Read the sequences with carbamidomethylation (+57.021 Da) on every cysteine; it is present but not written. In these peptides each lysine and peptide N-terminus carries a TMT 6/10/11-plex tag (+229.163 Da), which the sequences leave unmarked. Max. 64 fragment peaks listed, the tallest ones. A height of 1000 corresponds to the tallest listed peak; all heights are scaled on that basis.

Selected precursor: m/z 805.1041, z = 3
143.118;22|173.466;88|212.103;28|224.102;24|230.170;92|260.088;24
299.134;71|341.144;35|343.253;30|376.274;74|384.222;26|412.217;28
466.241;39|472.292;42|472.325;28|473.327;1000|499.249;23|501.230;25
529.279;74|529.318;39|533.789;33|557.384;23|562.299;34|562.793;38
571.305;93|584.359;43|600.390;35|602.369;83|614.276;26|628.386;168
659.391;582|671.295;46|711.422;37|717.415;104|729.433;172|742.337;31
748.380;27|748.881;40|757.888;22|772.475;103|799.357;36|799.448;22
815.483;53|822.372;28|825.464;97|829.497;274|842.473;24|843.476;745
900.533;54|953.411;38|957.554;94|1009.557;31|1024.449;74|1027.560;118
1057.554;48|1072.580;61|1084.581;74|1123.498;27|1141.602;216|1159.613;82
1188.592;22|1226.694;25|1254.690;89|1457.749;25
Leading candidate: LQ[Deamidated]GVTNPSGGLSDGAGLGEPK (0.99)
PTMs: deamidation on Q2
Formula: C98[13C]8H175N25[15N]2O36
Calculated mass: 2412.2902 Da
Mass error: +0.1 ppm
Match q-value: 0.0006
From protein: Glucoamylase (CTHT_0002240, G0RZA2)
Position in protein: 155-175
Species: Chaetomium thermophilum
Precursor neutral mass: 2412.290 Da
Annotation: 376.274 y1; 473.327 y2; 602.369 y3; 659.391 y4; 772.475 y5; 829.497 y6; 900.533 y7; 957.554 y8; 1072.580 y9; 1159.613 y10; 343.253 b1; 472.292 b2; 529.318 b3; 628.386 b4; 729.433 b5; 843.476 b6; 1027.560 b8; 1084.581 b9; 1141.602 b10; 1254.690 b11; 584.359 y3-H2O; 571.305 y10-H2O++; 711.422 b5-H2O; 825.464 b6-H2O; 1009.557 b8-H2O; 600.390 a4; 815.483 a6; 1226.694 a11; 212.103 int. NP; 260.088 int. SDG; 299.134 int. NPS; 412.217 int. VTNP; 499.249 int. PSGGLS; 230.170 tag ion

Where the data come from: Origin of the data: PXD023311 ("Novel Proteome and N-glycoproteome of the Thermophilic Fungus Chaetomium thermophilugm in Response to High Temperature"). The analysed material came from Thermochaetoides thermophila. The sample: strain: CGMCC 3.17990; material: mycelium; medium: CCM medium; time: 3 days growth; temperature: 30, 50 and 55 °C mixed in one TMT set; fraction: 15. The protease used was trypsin. The mass spectrometer used was Q Exactive Plus, with HCD as the fragmentation method.